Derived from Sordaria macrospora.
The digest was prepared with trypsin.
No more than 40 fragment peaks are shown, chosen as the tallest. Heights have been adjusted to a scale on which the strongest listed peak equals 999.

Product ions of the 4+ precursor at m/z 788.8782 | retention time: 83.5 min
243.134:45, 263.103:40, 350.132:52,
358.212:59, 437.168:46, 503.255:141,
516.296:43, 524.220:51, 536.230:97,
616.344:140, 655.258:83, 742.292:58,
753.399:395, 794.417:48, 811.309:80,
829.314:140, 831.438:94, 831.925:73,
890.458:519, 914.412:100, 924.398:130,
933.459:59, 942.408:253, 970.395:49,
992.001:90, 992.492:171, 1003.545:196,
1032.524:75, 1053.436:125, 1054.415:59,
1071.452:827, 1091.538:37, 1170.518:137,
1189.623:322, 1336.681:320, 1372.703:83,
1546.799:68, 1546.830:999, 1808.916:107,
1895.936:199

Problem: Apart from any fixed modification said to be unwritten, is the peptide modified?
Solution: No modification to report.

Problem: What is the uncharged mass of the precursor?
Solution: 3151.484 Da = 4 × (m/z − 1.00728).

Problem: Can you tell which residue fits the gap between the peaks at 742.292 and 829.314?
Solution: The spacing of 87.022 matches serine (S), whose residue mass is 87.032.

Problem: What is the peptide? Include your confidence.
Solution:
- TGGNGHMSSLEVSSFDPLFWLHHINVDR [0.99]

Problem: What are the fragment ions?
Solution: 243.134 [int. LE] | 263.103 [int. FD] | 350.132 [int. SFD] | 358.212 [int. PLF] | 437.168 [int. SSFD] | 503.255 [y4] | 524.220 [b6] | 536.230 [b11^2] | 616.344 [y5] | 655.258 [b7] | 742.292 [b8] | 753.399 [y6] | 811.309 [b9-H2O] | 829.314 [b9] | 831.438 [y13^2] | 890.458 [y7] | 914.412 [a10] | 924.398 [b10-H2O] | 942.408 [b10] | 992.001 [y16^2] | 1003.545 [y8] | 1032.524 [y17-H2O^2] | 1053.436 [b11-H2O] | 1054.415 [b11-NH3] | 1071.452 [b11] | 1170.518 [b12] | 1189.623 [y9] | 1336.681 [y10] | 1546.830 [y12] | 1808.916 [y14] | 1895.936 [y15]

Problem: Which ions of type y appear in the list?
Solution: y4, y5, y6, y7, y8, y9, y10, y12, y13, y14, y15 and y16.

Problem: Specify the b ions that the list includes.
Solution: b6, b7, b8, b9, b10, b11 and b12.